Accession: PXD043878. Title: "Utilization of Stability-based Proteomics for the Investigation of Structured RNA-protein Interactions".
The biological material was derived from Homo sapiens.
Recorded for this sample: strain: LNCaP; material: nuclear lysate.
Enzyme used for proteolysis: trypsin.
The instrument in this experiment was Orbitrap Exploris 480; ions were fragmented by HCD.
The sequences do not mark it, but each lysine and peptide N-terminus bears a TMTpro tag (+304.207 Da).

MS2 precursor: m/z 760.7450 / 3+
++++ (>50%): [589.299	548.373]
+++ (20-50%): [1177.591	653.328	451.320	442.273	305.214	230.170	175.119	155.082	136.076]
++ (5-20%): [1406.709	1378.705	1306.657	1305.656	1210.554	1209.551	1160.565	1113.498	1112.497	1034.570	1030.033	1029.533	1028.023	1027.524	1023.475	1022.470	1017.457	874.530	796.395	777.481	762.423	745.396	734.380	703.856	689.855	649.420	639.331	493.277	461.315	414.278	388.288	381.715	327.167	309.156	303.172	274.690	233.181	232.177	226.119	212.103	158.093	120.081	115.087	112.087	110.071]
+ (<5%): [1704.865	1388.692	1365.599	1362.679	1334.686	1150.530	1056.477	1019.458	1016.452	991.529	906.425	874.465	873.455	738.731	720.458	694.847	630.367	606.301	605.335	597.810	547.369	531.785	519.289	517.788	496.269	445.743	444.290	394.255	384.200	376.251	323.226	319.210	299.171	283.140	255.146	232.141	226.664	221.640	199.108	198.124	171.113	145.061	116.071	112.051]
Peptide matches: {"RWDQTADQTPGATPK": "99%"}
Modified residues: only the fixed ones
Calculated monoisotopic mass: 2279.2155 Da
Bonds covered: 13 of 14
Protein: Splicing factor 3B subunit 1 (SF3B1, O75533)
Neutral mass: 2279.213 Da
Stretches of unproven order: W2-D3
What each peak is:
- 112.087: imm R-NH3
- 155.082: PG internal
- 171.113: TP-CO internal
- 199.108: TP internal
- 226.119: PGA internal
- 274.690: y2 2+
- 305.214: tag ion
- 309.156: QTP-H2O internal
- 327.167: QTP internal
- 381.715: b3 2+
- 445.743: b4 2+
- 451.320: y1
- 461.315: b1
- 496.269: b5 2+
- 531.785: b6 2+
- 548.373: y2
- 589.299: b7 2+
- 630.367: b2-NH3
- 649.420: y3
- 653.328: b8 2+
- 694.847: b9-H2O 2+
- 703.856: b9 2+
- 720.458: y4
- 745.396: b3-NH3
- 762.423: b3
- 777.481: y5
- 873.455: b4-NH3
- 874.465: b4-NH3 isotope
- 874.530: y6
- 991.529: b5
- 1160.565: b7-NH3
- 1177.591: b7
- 1305.656: b8
- 1306.657: b8 isotope
- 1378.705: a9
- 1388.692: b9-H2O
- 1406.709: b9